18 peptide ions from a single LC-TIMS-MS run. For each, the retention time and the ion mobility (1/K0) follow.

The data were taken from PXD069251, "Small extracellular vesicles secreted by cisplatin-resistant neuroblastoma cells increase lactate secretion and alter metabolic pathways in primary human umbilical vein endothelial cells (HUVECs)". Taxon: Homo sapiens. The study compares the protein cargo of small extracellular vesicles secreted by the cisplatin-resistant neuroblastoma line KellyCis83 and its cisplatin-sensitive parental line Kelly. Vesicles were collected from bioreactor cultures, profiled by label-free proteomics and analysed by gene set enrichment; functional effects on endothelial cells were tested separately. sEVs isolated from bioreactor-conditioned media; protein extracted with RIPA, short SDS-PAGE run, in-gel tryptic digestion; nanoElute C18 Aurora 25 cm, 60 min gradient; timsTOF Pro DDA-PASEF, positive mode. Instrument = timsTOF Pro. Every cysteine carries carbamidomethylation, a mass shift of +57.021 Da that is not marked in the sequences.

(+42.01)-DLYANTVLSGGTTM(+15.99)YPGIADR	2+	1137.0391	44.5	1.242
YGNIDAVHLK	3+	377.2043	20.0	0.741
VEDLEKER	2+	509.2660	24.1	0.837
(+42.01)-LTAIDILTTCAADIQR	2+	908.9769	51.2	1.111
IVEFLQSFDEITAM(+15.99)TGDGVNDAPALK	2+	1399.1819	54.1	1.380
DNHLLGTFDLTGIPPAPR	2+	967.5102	45.3	1.179
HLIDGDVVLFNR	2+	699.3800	35.0	0.986
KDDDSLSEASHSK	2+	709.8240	9.1	0.973
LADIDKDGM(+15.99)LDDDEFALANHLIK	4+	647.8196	41.2	0.941
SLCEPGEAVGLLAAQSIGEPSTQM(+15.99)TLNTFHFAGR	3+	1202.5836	49.8	1.102
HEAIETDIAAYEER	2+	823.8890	25.9	1.042
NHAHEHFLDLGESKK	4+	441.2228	11.4	0.756
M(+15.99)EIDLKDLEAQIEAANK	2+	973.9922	42.9	1.159
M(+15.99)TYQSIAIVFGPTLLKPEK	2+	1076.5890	46.1	1.313
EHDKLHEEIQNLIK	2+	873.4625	27.0	1.104
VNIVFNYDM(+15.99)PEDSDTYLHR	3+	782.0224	36.2	0.935
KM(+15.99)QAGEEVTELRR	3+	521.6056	10.9	0.819
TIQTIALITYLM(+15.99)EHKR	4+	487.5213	39.5	0.774